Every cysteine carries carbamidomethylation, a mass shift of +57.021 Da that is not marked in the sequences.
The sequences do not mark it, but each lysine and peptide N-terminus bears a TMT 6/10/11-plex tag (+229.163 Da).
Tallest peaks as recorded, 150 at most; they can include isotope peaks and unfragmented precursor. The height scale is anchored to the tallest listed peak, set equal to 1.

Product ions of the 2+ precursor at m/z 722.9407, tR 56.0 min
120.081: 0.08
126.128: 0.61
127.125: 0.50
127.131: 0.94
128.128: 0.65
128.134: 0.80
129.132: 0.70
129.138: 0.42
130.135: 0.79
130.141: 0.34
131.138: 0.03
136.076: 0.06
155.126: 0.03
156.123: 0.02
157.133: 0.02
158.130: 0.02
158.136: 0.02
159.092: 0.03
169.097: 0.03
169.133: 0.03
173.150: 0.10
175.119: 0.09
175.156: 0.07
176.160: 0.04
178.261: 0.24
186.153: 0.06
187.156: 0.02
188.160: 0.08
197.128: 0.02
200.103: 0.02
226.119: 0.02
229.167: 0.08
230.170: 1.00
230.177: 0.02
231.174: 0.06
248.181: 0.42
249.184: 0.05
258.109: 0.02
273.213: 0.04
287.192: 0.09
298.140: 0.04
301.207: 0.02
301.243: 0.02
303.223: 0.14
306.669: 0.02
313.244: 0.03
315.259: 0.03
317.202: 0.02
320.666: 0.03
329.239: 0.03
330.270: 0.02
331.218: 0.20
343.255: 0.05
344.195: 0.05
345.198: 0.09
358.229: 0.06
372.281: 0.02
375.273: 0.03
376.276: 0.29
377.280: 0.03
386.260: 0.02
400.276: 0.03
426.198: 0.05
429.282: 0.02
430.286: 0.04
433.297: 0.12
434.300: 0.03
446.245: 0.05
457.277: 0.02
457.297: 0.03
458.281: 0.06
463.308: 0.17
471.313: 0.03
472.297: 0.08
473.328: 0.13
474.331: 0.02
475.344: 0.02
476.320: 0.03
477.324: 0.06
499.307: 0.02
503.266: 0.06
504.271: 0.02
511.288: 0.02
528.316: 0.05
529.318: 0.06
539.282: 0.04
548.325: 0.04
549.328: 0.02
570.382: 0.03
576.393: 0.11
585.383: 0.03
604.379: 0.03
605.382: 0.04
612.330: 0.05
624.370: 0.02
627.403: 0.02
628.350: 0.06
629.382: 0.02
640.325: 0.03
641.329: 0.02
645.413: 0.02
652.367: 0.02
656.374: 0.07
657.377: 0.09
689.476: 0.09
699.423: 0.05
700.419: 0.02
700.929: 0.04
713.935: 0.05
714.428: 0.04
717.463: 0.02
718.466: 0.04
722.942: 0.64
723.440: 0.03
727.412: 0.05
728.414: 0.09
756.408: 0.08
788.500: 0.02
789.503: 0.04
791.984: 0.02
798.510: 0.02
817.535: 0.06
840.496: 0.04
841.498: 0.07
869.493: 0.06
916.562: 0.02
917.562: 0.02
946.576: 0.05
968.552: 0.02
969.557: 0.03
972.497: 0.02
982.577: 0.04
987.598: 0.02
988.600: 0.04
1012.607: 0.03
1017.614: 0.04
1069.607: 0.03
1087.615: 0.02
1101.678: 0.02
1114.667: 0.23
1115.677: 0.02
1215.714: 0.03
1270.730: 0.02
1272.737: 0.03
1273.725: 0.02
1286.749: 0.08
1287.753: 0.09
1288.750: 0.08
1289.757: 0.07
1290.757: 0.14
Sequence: TPAEQLLSK (confident, 99%)
PTMs: only the fixed ones | Molecular formula: C59[13C]8H115N13[15N]2O19 | Calculated mass: 1443.8703 Da | Precursor mass error: -2.4 ppm | Explained intensity: 65% | Backbone bonds with an ion: 8 of 8 | Neutral mass: 1443.867 Da | Order not fixed by the main ion series: none
Fragment assignments: 376.276 y1 +K; 463.308 y2 +S; 576.393 y3 +L; 689.476 y4 +L; 817.535 y5 +Q; 946.576 y6 +E; 1017.614 y7 +A; 1114.667 y8 +P; 331.218 b1 +T; 499.307 b3 +PA; 628.350 b4 +E; 756.408 b5 +Q; 869.493 b6 +L; 982.577 b7 +L; 1069.607 b8 +S; 303.223 a1; 400.276 a2; 471.313 a3; 713.935 precursor-H2O²⁺; 714.428 precursor-NH3²⁺; 722.942 precursor²⁺; 298.140 int. PAE; 426.198 int. PAEQ; 539.282 int. PAEQL; 652.367 int. PAEQLL; 230.170 intact tag; 126.128 reporter ion; 127.125 reporter ion; 127.131 reporter ion; 128.128 reporter ion; 128.134 reporter ion; 129.132 reporter ion; 129.138 reporter ion; 130.135 reporter ion; 130.141 reporter ion; 131.138 reporter ion; 231.174 intact tag M+1; 377.280 y1 M+1; 723.440 precursor²⁺ M+1; 1115.677 y8 M+1
Probable co-eluting peptide: DLAQALQTK (2+), giving 458.281 b2; 477.324 y2; 529.318 b3; 605.382 y3; 657.377 b4; 718.466 y4; 728.414 b5; 789.503 y5; 841.498 b6; 917.562 y6; 969.557 b7; 988.600 y7; 1101.678 y8

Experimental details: Organism of origin: Cricetulus griseus. Experimental condition: tmt channels: CHO-K1-IgG cells, CHL-YN-IgG cells, lung tissue (triplicates); fraction: 12. enzyme=trypsin. Fragmentation by HCD; spectra measured on Orbitrap Fusion Lumos.